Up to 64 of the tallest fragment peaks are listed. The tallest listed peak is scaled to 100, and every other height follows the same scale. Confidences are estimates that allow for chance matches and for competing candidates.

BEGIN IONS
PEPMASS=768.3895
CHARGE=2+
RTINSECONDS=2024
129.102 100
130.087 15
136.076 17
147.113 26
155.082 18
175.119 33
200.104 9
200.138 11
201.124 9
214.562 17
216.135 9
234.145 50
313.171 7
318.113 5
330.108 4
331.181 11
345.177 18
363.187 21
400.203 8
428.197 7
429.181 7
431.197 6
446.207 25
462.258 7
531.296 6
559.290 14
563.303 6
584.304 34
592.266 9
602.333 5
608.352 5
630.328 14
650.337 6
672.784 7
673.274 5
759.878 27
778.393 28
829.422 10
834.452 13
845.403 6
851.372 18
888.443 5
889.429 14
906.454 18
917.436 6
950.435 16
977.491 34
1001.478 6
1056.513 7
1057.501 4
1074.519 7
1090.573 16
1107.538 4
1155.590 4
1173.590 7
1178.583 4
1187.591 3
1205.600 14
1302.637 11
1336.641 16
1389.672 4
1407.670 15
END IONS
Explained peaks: 147.113 -> y1 +K, 234.145 -> y2 +S, 363.187 -> y3 +E, 462.258 -> y4 +V, 563.303 -> y5 +T, 650.337 -> y6 +S, 778.393 -> y8 +AG, 906.454 -> y9 +Q, 977.491 -> y10 +A, 1090.573 -> y11 +L, 1205.600 -> y12 +D, 1336.641 -> y13 +M, 1407.670 -> y14 +A, 200.138 -> b2 +KA, 331.181 -> b3 +M, 446.207 -> b4 +D, 559.290 -> b5 +L, 630.328 -> b6 +A, 829.422 -> b8 +QA, 1074.519 -> b11 +GST, 1173.590 -> b12 +V, 1302.637 -> b13 +E, 1389.672 -> b14 +S, 129.102 -> y1-H2O, 130.087 -> y1-NH3, 216.135 -> y2-H2O, 345.177 -> y3-H2O, 888.443 -> y9-H2O, 889.429 -> y9-NH3, 1187.591 -> y12-H2O, 313.171 -> b3-H2O, 428.197 -> b4-H2O, 429.181 -> b4-NH3, 1056.513 -> b11-H2O, 1057.501 -> b11-NH3, 1155.590 -> b12-H2O, 531.296 -> a5, 602.333 -> a6, 759.878 -> parent-NH3++, 200.104 -> internal-AQ, 201.124 -> internal-TV, 318.113 -> internal-AMD, 431.197 -> internal-AMDL
Top candidate: KAMDLAQAGSTVESK
Chance of being right: 99%
Theoretical neutral mass: 1534.7661 Da | Error: -1.1 ppm | Matched intensity: 73% | Bond coverage: 14 of 14 | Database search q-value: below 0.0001

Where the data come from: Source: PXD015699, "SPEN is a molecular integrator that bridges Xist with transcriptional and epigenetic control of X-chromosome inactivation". organism=Mus musculus. Proteolytic enzyme: trypsin. Acquisition: HCD on Q Exactive HF-X.